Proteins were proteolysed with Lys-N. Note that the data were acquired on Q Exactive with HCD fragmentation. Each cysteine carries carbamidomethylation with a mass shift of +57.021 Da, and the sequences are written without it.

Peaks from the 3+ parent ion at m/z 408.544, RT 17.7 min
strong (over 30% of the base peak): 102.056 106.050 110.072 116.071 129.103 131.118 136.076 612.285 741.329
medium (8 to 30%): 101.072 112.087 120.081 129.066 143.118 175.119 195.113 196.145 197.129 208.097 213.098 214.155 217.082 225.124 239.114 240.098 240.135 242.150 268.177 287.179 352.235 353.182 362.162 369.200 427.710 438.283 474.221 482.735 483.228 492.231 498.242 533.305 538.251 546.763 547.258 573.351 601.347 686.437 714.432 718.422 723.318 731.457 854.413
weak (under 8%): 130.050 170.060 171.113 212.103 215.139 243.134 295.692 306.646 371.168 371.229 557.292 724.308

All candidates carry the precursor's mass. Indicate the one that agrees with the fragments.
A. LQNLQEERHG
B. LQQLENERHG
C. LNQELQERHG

Choose B, LQQLENERHG.

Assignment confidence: almost certain
Assigned peaks: 110.07 is immonium H; 741.33 is y6; 612.29 is y5; 102.06 is immonium E; 483.23 is y8-NH3^2+; 482.74 is y8-H2O^2+; 213.10 is y2; 854.41 is y7; 547.26 is y9-NH3^2+; 369.20 is y3; 242.15 is b2; 225.12 is b2-NH3; 498.24 is y4; 546.76 is y9-H2O^2+; 101.07 is immonium Q; 214.16 is a2; 353.18 is b3-NH3; 427.71 is y7^2+; 362.16 is y6-H2O^2+; 723.32 is y6-H2O; 112.09 is immonium R-NH3; 306.65 is y5^2+; 371.17 is y6^2+; 724.31 is y6-NH3